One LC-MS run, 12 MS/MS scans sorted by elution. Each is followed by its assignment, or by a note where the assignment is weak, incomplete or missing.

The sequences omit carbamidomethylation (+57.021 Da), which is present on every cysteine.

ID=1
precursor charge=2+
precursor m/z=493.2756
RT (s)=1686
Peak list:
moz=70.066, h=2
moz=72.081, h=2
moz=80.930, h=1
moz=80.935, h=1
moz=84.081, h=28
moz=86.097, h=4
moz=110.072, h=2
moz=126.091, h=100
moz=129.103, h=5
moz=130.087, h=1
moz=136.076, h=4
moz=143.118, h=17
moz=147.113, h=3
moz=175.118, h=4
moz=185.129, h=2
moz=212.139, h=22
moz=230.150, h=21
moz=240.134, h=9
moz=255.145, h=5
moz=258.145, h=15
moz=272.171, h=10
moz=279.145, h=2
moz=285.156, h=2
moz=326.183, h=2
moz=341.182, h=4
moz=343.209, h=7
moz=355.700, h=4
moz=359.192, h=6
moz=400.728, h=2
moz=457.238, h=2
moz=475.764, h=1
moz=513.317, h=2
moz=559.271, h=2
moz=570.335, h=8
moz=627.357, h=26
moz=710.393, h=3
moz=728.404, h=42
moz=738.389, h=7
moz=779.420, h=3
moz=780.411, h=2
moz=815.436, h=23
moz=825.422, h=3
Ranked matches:
1) GSIQIQPSR	0.65
2) GSIQIQSPR	0.15
Two adjacent residues could be the other way round.
Assignments under the best match: 70.066 immonium P, 86.097 immonium L/I, 175.118 y1+, 230.150 a3+, 240.134 b3-H2O+, 258.145 b3+, 355.700 y6-H2O++, 627.357 b6+, 710.393 y6-H2O+, 728.404 y6+

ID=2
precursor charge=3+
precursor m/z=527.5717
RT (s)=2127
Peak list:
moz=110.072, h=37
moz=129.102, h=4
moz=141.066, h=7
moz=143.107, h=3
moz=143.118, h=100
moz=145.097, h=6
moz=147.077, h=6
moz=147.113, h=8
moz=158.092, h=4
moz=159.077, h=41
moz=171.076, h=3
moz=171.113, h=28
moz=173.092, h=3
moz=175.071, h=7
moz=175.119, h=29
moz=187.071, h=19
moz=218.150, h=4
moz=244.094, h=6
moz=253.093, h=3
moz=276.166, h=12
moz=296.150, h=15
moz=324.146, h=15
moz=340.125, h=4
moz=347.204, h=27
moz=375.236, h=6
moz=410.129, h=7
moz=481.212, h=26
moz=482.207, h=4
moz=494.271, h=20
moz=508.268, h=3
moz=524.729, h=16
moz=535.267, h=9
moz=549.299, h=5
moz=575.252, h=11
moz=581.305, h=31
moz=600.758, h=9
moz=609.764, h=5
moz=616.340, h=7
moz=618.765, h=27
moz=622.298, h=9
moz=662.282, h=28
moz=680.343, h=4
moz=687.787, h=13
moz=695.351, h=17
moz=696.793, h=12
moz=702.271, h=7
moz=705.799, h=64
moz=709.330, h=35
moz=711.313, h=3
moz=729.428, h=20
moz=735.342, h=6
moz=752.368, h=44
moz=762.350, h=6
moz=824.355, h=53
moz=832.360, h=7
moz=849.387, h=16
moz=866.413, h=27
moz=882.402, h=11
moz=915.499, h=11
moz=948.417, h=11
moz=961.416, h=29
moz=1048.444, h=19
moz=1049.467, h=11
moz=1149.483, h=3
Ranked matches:
1) GLSSSTSHDSSCSLR	0.99
Mods: only the fixed ones
Assignments: 110.072 immonium H, 143.118 a2+, 147.077 int SS-CO, 158.092 y1-NH3+, 171.113 b2+, 175.071 int SS, 175.119 y1+, 253.093 int HD, 340.125 int SHD, 375.236 y3+, 481.212 y8++, 524.729 y9++, 535.267 y4+, 575.252 y10++, 609.764 y11-H2O++, 618.765 y11++, 622.298 y5+, 662.282 y12++, 696.793 y13-H2O++, 705.799 y13++, 709.330 y6+, 762.350 y14++, 824.355 y7+, 961.416 y8+, 1048.444 y9+, 1149.483 y10+
Likely co-fragmented peptide: DANGNSFATR (2+), giving 187.071 b2+, 276.166 y2+, 347.204 y3+, 494.271 y4+, 581.305 y5+, 695.351 y6+, 752.368 y7+, 866.413 y8+

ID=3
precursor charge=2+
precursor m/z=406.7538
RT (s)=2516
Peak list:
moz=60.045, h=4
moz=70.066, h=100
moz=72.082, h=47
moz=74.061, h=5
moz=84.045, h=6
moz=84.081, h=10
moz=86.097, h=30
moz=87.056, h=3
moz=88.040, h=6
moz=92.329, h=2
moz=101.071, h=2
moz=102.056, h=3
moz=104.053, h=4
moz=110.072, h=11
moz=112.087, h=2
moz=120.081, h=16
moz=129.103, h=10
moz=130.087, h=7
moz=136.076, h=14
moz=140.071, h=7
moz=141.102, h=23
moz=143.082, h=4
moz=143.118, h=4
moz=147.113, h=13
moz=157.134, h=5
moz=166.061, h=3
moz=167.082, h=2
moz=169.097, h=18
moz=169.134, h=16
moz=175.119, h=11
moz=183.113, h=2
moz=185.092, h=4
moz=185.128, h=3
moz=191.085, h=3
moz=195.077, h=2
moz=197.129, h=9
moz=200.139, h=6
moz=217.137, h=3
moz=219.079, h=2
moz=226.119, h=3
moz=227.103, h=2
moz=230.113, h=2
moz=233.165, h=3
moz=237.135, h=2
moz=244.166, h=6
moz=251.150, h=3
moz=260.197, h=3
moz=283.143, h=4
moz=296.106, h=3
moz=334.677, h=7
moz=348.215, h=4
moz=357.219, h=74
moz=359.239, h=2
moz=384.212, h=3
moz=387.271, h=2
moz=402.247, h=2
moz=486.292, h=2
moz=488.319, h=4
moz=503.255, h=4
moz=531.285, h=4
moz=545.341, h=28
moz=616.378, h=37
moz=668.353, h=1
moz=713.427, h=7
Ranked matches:
1) VPAGTLVR	0.99
Mods: none
Assignments: 70.066 immonium P, 72.082 immonium V, 74.061 immonium T, 86.097 immonium L/I, 112.087 immonium R-NH3, 141.102 int PA-CO, 169.097 int PA, 169.134 a2+, 175.119 y1+, 197.129 b2+, 226.119 int PAG, 230.113 int AGT, 348.215 y7-H2O++, 357.219 y7++, 387.271 y3+, 488.319 y4+, 545.341 y5+, 616.378 y6+, 713.427 y7+

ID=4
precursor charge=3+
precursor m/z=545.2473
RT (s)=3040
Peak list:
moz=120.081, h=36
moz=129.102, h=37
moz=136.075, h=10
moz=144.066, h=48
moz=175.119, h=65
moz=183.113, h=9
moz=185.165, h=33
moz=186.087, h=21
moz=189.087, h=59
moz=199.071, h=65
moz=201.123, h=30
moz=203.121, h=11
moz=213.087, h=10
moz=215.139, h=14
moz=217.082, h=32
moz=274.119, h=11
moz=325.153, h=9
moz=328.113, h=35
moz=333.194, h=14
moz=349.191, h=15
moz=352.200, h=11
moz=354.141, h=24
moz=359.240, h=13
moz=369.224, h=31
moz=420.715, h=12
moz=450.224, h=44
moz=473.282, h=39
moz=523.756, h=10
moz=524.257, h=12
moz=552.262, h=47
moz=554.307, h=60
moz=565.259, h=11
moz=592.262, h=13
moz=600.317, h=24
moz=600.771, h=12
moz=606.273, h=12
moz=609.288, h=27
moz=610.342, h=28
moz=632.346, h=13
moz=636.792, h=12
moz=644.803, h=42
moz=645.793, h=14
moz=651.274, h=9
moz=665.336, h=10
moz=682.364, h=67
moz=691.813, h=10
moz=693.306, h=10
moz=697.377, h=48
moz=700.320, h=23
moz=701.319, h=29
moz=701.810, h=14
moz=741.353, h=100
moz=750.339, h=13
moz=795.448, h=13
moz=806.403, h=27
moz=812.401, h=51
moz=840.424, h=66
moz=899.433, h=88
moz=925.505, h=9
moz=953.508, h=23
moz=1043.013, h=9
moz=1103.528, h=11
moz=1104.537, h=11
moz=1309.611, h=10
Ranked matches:
1) DTEANGFSDSHNALR	0.99
Mods: none
Assignments: 120.081 immonium F, 175.119 y1+, 186.087 int AN, 189.087 a2+, 199.071 b2-H2O+, 217.082 b2+, 328.113 b3-H2O+, 349.191 y6++, 359.240 y3+, 450.224 y8++, 473.282 y4+, 523.756 y9++, 524.257 y9++ isotope, 552.262 y10++, 600.771 y11-NH3++, 609.288 y11++, 610.342 y5+, 644.803 y12++, 697.377 y6+, 700.320 y13-H2O++, 812.401 y7+, 899.433 y8+, 1103.528 y10+, 1104.537 y10+ isotope

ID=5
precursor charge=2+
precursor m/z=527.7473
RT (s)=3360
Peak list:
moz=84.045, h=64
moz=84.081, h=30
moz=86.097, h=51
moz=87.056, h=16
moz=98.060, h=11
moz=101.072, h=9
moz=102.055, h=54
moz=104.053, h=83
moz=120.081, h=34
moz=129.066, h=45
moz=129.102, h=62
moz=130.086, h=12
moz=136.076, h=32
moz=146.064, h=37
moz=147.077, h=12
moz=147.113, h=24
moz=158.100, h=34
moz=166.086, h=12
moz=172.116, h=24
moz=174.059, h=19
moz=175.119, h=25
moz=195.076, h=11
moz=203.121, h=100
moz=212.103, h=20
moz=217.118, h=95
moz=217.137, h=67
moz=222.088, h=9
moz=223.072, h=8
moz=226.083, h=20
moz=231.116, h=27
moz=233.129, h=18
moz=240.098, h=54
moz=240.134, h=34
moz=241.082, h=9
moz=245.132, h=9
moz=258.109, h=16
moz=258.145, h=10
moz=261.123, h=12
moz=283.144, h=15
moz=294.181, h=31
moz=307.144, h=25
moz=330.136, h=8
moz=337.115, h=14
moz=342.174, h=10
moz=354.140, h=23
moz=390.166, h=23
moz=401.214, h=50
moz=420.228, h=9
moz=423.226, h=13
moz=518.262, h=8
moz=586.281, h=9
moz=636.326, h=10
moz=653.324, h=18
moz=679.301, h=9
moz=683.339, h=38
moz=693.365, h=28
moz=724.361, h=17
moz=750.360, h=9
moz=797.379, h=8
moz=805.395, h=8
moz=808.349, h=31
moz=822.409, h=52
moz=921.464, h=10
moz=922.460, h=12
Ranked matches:
1) EQNPYEKF	0.99
Mods: none
Assignments: 84.045 immonium E-H2O, 84.081 immonium K-NH3, 87.056 immonium N, 101.072 immonium Q, 102.055 a1+, 120.081 immonium F, 136.076 immonium Y, 166.086 y1+, 240.098 b2-H2O+, 241.082 b2-NH3+, 258.109 b2+, 294.181 y2+, 342.174 y5++, 354.140 b3-H2O+, 390.166 int PYE, 423.226 y3+, 518.262 int PYEK, 586.281 y4+, 683.339 y5+, 797.379 y6+

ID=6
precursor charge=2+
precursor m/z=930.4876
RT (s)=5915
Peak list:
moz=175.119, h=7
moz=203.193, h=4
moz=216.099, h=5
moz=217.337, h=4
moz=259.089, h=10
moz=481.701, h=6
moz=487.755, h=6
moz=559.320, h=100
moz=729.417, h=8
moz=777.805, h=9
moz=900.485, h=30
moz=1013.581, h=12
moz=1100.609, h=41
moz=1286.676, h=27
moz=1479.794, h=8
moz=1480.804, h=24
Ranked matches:
1) GSTLSQWSLGNGIPVTSR	0.90
Mods: none
Assignments: 175.119 y1+, 216.099 int SQ, 559.320 y5+, 729.417 y7+, 900.485 y9+, 1013.581 y10+, 1100.609 y11+, 1286.676 y12+

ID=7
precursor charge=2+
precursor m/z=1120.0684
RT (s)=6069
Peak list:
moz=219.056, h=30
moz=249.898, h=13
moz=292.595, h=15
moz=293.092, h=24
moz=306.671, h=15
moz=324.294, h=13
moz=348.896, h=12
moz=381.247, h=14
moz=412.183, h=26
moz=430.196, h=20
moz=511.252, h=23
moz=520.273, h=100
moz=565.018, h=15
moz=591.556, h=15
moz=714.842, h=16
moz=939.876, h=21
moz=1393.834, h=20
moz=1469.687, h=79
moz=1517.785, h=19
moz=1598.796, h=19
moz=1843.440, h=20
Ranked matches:
1) VNESVIKPEQEFFTAPFEK	0.60
Assignments: 412.183 b4-H2O+, 430.196 b4+, 511.252 b5-H2O+, 520.273 y4+, 1469.687 y12+

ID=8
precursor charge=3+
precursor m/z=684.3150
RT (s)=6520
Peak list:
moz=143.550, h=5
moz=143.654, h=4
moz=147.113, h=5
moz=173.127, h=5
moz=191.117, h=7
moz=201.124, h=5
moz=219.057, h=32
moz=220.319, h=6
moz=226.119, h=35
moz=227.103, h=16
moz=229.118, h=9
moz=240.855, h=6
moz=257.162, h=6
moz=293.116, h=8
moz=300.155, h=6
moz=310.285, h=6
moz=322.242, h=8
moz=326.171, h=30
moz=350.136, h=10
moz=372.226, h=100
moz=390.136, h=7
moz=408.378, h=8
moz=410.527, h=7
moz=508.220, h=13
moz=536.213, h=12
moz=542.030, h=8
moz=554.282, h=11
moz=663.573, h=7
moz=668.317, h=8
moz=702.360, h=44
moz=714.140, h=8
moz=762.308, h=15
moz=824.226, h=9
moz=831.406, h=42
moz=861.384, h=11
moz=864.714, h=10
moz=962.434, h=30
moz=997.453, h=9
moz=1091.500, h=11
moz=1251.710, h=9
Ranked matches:
1) YEGWPEVVEMEGCIPQK	0.99
Mods: only the fixed ones
Assignments: 147.113 y1+, 201.124 int EV-CO, 226.119 int PQ, 227.103 int PE, 229.118 int EV, 257.162 y2-H2O+, 293.116 b2+, 326.171 int PEV, 350.136 b3+, 372.226 y3+, 390.136 int EME, 508.220 a4+, 536.213 b4+, 554.282 int PEVVE, 702.360 y6+, 762.308 b6+, 831.406 y7+, 861.384 b7+, 962.434 y8+, 1091.500 y9+

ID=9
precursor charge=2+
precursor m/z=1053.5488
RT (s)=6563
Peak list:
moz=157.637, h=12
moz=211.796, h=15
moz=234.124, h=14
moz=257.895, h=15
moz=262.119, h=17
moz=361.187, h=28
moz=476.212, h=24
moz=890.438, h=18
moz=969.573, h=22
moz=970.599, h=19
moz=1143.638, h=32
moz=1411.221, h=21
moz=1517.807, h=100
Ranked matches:
1) NFVDLPNYSSPNALVLNTK	0.90
Mods: none
Assignments: 234.124 a2+, 262.119 b2+, 361.187 b3+, 476.212 b4+, 969.573 y9+, 1143.638 y11+, 1517.807 y14+

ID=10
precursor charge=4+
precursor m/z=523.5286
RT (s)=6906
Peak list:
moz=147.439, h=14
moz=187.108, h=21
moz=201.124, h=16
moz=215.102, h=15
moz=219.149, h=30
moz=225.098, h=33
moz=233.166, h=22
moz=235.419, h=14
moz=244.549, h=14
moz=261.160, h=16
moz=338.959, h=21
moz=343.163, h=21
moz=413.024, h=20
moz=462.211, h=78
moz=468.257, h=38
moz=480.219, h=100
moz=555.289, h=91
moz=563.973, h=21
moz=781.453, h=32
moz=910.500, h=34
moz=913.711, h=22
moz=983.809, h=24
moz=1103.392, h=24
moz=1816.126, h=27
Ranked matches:
1) HSPSALQDVFVELLSPHSK	0.90
Mods: none
Assignments: 187.108 int DV-CO, 201.124 int LS, 215.102 int DV, 225.098 b2+, 261.160 y7+++, 343.163 int QDV, 462.211 b5-H2O+, 468.257 y4+, 480.219 b5+, 555.289 y5+, 781.453 y7+, 910.500 y8+

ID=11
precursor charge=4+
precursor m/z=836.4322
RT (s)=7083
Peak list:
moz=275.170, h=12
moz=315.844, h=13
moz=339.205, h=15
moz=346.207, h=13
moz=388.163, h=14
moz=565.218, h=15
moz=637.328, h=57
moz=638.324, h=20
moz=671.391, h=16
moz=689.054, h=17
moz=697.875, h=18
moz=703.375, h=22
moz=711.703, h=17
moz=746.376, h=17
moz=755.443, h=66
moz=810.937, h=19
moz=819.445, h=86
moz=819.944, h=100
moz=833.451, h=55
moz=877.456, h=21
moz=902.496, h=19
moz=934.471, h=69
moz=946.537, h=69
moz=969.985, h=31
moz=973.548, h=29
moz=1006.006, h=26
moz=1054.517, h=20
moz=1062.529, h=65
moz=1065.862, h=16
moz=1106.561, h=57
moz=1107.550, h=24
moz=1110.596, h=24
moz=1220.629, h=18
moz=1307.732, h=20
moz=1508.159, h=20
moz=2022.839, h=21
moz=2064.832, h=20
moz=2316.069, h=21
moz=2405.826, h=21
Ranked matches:
1) VDAIHTPVLCLNAADDPFSPVHAFPLQAAQK	0.90
Mods: only the fixed ones
Assignments: 275.170 y2+, 346.207 y3+, 388.163 int CLN, 637.328 b6+, 746.376 y21+++, 755.443 y7+, 810.937 y15-NH3++, 819.445 y15++, 819.944 y15++ isotope, 833.451 b8+, 902.496 y8+, 934.471 y17++, 946.537 b9+, 969.985 y18++, 973.548 y9+, 1062.529 y20++, 1106.561 b10+, 1110.596 y10+

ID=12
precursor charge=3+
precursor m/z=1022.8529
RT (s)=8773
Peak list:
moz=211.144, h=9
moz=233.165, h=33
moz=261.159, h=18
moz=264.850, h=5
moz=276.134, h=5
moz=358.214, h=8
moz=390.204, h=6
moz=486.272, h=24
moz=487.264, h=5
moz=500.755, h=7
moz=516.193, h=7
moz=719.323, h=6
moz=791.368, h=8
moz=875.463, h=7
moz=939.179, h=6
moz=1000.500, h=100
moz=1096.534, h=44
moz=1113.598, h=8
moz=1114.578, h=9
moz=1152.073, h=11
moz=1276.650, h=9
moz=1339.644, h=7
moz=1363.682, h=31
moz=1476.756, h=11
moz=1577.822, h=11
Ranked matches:
1) FLEPIFQPTSDDVTISYLPLAHMFER	0.90
Mods: none
Assignments: 211.144 int PI, 233.165 a2+, 261.159 b2+, 276.134 int FQ, 358.214 int PIF, 390.204 b3+, 486.272 int PIFQ, 487.264 b4+, 500.755 y8++, 516.193 int PTSDD, 719.323 y5+, 875.463 b7+, 1000.500 y8+, 1096.534 y19++, 1113.598 y9+, 1152.073 y20-NH3++, 1276.650 y10+, 1363.682 y11+, 1476.756 y12+, 1577.822 y13+

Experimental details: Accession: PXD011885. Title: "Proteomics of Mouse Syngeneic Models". The origin of the sample is Mus musculus. Ten commonly used mouse syngeneic tumor models were characterised by proteomics, alongside genomics and transcriptomics, to compare them with human tumors for immuno-oncology model selection. Cells grown in vitro and tumors grown in immunocompetent strain-matched mice were split into membrane-enriched and soluble fractions. These runs are membrane fractions, one per model. enzyme=trypsin. Which instrument and fragmentation? Q Exactive and HCD.